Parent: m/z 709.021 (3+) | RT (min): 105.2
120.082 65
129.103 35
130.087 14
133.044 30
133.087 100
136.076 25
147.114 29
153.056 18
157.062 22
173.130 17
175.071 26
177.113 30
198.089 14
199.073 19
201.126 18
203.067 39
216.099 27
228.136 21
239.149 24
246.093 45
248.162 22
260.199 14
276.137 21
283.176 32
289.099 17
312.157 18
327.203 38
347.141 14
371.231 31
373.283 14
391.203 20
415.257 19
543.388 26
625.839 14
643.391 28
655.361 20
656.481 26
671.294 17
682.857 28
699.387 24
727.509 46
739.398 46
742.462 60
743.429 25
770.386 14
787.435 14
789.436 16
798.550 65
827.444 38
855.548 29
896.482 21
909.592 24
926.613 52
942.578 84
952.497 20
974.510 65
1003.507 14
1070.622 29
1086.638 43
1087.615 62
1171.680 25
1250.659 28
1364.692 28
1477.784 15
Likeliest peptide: SDMNTVLNYIFSH[Carbamidomethyl]AQVTK
Estimated probability: 70%
Peak annotations: immonium F at 120.082, y_8 at 974.510, y_12^2 at 739.398, b_2 at 203.067, y_7 at 827.444, internal VLN at 327.203, y_1-H2O at 129.103, y_1 at 147.114, y_11^2 at 682.857, y_11 at 1364.692, y_10 at 1250.659, a_2 at 175.071, immonium Y at 136.076, y_2 at 248.162, y_15^2 at 896.482, internal LNY at 391.203, y_12 at 1477.784, y_1-NH3 at 130.087, y_10^2 at 625.839, internal MNT at 347.141

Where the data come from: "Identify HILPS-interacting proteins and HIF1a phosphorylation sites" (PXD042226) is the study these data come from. Material from Homo sapiens was analysed. Sample conditions: material: RNA pull-down eluate; treatment: bait: biotinylated sense HILPS RNA. The protease used was trypsin. The instrument in this experiment was Q Exactive; ions were fragmented by HCD.